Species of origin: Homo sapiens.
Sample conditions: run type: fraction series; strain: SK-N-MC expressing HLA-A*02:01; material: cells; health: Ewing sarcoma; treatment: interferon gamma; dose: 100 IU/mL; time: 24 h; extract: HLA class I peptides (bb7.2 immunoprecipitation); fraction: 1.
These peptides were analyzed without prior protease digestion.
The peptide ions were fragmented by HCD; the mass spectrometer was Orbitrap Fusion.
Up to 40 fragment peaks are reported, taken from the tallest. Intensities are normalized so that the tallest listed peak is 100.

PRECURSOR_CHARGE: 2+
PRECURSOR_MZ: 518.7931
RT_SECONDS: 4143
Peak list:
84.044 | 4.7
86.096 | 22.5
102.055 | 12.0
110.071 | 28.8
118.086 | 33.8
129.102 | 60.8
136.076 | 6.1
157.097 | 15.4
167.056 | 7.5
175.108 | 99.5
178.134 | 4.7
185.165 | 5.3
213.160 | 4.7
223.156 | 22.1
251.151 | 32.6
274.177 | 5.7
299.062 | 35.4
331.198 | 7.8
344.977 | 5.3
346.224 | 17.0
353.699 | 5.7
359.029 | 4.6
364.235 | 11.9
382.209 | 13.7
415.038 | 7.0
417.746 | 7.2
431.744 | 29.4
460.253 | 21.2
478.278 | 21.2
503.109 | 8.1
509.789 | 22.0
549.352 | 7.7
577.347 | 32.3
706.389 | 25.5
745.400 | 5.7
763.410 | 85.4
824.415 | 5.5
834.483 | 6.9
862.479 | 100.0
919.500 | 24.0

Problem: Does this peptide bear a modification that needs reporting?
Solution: Nope.

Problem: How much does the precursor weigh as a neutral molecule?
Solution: 1035.572 Da, found by subtracting 1.00728 from the m/z and multiplying the difference by 2.

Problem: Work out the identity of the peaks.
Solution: imm E-H2O (84.044); imm L/I (86.096); imm E (102.055); imm H (110.071); y1 (118.086); y2-H2O (157.097); y2 (175.108); a2 (223.156); b2 (251.151); y3 (274.177); y4 (331.198); b3-H2O (346.224); b6++ (353.699); b3 (364.235); b7++ (382.209); b8++ (431.744); b9++ (460.253); b4 (478.278); p-H2O++ (509.789); a5 (549.352); b5 (577.347); b6 (706.389); b7-H2O (745.400); b7 (763.410); a8 (834.483); b8 (862.479); b9 (919.500)

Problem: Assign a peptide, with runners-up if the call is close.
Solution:
  HLINVEGVGV, probability 0.99

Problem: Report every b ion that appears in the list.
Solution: b2, b3, b4, b5, b6, b7, b8 and b9.

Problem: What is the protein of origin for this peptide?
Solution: Actin-related protein 2 (ACTR2, P61160), residues 269 to 278.